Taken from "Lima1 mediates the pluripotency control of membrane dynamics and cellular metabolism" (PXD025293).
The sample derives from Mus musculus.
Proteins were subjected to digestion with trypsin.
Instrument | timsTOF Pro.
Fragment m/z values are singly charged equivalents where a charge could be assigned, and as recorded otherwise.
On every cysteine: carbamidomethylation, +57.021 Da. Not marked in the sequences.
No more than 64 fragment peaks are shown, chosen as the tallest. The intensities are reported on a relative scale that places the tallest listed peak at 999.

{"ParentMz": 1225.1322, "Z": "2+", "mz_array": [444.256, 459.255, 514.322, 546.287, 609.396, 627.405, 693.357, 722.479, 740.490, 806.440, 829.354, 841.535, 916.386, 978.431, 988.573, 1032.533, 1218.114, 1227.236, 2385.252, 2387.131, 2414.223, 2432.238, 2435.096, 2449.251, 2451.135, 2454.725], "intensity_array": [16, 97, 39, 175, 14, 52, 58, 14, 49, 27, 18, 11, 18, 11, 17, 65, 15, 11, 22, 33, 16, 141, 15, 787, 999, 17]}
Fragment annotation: 459.255 = y4, 546.287 = y5 +S, 693.357 = y6 +F, 806.440 = y7 +L, 1032.533 = y9 +PE, 514.322 = b5, 627.405 = b6 +L, 740.490 = b7 +L, 841.535 = b8 +T, 988.573 = b9 +M(+15.99), 609.396 = b6-H2O, 722.479 = b7-H2O, 2449.251 = p
Proposed sequence: LLSSLLLTM(+15.99)SNNNPELFSPSQK (highly likely)
Elemental formula: C107H177N27O36S
Monoisotopic mass: 2448.2570 Da
Error: -2.9 ppm
Neutral mass: 2448.250 Da
Stretches of unproven order: L1-L5, S10-N13, P14-E15, P19-K22